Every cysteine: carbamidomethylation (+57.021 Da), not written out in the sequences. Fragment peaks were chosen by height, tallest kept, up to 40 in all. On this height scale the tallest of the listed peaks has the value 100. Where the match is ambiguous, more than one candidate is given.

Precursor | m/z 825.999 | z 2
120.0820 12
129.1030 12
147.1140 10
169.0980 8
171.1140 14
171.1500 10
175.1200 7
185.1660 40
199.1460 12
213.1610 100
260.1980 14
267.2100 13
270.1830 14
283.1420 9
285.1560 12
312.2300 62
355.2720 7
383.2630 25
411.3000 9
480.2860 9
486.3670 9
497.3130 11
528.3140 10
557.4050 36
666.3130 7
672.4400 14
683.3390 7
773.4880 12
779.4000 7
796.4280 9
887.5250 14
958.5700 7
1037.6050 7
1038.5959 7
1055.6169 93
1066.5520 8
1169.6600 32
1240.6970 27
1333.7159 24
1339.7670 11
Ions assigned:
147.1140 y1 +K
260.1980 y2 +L
486.3670 y4 +LI
557.4050 y5 +A
672.4400 y6 +N[+0.9840]
773.4880 y7 +T
887.5250 y8 +N
958.5700 y9 +A
1055.6169 y10 +P
528.3140 y10^2
1169.6600 y11 +N
1240.6970 y12 +A
1339.7670 y13 +V
213.1610 b2 +VL
312.2300 b3 +V
411.3000 b4 +V
129.1030 y1-18
355.2720 y3-18
1037.6050 y10-18
1038.5959 y10-17
185.1660 a2
169.0980 internal PA
171.1140 internal VA
171.1500 internal VV-28
199.1460 internal VV
270.1830 internal VVA
283.1420 internal ANP
285.1560 internal VAN
Best hit: VLVVANPANTN[+0.9840]ALILK
Estimated confidence: confident, 98%
PTMs: deamidation on N11 | Monoisotopic mass: 1649.9716 Da | Backbone bonds with an ion: 13 of 15 | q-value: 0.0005 | Precursor neutral mass: 1649.983 Da | Residues the ladder does not order: V1-L2

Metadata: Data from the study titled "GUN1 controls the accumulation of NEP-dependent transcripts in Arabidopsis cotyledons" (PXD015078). Material from Arabidopsis thaliana was analysed. For digestion, trypsin was used. Measurements were performed with Q Exactive as the instrument.